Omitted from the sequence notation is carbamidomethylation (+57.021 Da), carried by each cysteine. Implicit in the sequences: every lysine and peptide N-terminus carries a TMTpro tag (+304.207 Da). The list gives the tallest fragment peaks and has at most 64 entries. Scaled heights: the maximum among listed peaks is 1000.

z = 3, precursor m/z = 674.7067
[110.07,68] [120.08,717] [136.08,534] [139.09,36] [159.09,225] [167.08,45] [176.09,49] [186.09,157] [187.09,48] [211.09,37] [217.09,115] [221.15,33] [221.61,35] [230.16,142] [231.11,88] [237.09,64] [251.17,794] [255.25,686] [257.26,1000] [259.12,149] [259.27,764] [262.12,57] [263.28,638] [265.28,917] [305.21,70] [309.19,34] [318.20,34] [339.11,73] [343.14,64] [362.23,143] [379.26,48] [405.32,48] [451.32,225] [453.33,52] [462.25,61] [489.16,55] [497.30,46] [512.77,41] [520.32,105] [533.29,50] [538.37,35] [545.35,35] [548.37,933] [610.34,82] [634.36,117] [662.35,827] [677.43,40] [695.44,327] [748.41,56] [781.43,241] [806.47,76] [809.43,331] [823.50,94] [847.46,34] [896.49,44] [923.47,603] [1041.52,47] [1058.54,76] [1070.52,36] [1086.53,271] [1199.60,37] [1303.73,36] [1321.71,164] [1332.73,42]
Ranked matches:
  GWNFNYLQFPK, probability 0.99
Theoretical neutral mass: 2021.1020 Da; Matched intensity: 46%; Bonds covered: 9 of 10; Protein's organism: Cricetulus griseus
Explained peaks:
451.32  y1
548.37  y2
695.44  y3
823.50  y4
362.23  b1
662.35  b3
809.43  b4
923.47  b5
1086.53  b6
1199.60  b7
806.47  y4-NH3
520.32  a2
634.36  a3
781.43  a4
1058.54  a6
262.12  internal NF
120.08  immonium F
136.08  immonium Y
159.09  immonium W
305.21  whole tag

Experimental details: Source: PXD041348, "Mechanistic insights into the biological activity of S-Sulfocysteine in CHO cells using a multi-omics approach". Species: Cricetulus griseus. Digestion of the proteins employed trypsin. The mass spectrometer was timsTOF Pro.